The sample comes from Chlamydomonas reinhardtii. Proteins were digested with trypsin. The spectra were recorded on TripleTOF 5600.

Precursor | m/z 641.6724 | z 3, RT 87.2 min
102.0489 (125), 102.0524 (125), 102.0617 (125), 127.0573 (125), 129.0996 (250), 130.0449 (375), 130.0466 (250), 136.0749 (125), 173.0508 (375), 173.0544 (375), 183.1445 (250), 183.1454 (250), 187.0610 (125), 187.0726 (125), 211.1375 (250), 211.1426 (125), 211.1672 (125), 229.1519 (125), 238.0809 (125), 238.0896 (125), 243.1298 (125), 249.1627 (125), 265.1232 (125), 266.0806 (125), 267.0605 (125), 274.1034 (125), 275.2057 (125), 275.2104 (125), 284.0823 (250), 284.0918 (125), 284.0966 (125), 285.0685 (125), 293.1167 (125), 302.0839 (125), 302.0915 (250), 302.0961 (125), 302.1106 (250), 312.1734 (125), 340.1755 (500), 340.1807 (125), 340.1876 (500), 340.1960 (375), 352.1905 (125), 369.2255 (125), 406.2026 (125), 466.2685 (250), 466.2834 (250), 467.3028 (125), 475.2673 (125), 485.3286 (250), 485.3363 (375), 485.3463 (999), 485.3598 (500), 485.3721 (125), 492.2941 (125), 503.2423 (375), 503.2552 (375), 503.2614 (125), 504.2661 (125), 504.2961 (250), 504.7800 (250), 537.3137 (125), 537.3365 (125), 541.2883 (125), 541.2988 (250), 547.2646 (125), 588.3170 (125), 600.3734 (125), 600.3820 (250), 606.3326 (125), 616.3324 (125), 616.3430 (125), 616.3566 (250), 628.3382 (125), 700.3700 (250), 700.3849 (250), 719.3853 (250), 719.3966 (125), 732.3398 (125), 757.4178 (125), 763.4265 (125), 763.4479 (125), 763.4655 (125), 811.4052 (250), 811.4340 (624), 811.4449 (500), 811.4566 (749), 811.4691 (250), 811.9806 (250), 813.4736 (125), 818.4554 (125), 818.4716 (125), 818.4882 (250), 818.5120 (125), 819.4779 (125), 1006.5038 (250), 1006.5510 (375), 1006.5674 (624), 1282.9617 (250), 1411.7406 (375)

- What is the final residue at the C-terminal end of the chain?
  The residue is lysine (K).

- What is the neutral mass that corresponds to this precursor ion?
  First m/z − 1.00728, then × 3: 1921.995 Da.

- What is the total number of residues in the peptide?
  16 residues long.

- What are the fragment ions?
  - 275.2057: y2 +KK
- 485.3463: y4 +PL
- 600.3734: y5 +D
- 763.4265: y6 +Y
- 475.2673: y7^2 +W
- 1006.5510: y8 +G
- 1411.7406: y11 +EYL
- 811.4340: y13^2 +PL
- 173.0544: b2 +DG
- 302.0961: b3 +E
- 284.0918: b3-H2O
- 274.1034: a3
- 136.0749: immonium Y

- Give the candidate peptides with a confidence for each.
  DGEPLEYLGWYDPLKK
Est. probability: 90%
Runners-up: none close

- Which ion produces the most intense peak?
  m/z 485.3463: y4, the last 4 residues (PLKK), charge 1+.

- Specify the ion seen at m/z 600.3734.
  For m/z 600.3734, the assignment is y5: the last 5 residues (DPLKK), charge 1+.

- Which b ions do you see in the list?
  b2 and b3.